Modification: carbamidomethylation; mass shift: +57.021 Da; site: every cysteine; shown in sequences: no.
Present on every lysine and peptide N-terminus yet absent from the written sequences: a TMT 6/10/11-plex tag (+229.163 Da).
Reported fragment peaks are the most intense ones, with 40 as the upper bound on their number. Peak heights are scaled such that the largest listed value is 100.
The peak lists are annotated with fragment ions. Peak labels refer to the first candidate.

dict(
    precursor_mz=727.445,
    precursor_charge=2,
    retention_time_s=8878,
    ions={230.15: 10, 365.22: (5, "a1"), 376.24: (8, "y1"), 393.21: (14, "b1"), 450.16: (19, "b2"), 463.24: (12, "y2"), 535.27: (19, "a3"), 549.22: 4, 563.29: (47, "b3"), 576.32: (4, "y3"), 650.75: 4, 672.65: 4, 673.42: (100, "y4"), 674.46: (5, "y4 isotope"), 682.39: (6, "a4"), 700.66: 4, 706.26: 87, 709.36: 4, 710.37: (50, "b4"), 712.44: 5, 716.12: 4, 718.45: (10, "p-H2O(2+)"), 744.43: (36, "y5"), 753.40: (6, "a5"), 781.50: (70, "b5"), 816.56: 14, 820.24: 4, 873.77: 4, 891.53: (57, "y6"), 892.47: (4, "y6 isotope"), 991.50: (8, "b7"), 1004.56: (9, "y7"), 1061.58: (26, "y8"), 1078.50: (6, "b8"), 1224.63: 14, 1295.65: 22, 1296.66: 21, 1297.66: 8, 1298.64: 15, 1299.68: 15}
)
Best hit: YGIFAPLSK, 99%
PTMs: only the fixed ones | Matched intensity: 68% | From protein: CAP-Gly domain-containing linker protein 4 (CLIP4, Q8N3C7) | Neutral mass: 1452.875 Da

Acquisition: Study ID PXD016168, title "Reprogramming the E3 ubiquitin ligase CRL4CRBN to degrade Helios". This one is from Homo sapiens. Sample details: run type: fraction series; strain: Jurkat; material: cells; health: T-cell acute lymphoblastic leukemia cell line; time: 4 hours; tmt channels: vehicle (DMSO) x3, ALV1 1 µM, ALV2 1 µM; fraction: 6. Enzymatic digestion was performed using trypsin. Precursors were fragmented using CID; instrument: Orbitrap Fusion Lumos. Fragment m/z values are accurate only to about 0.5.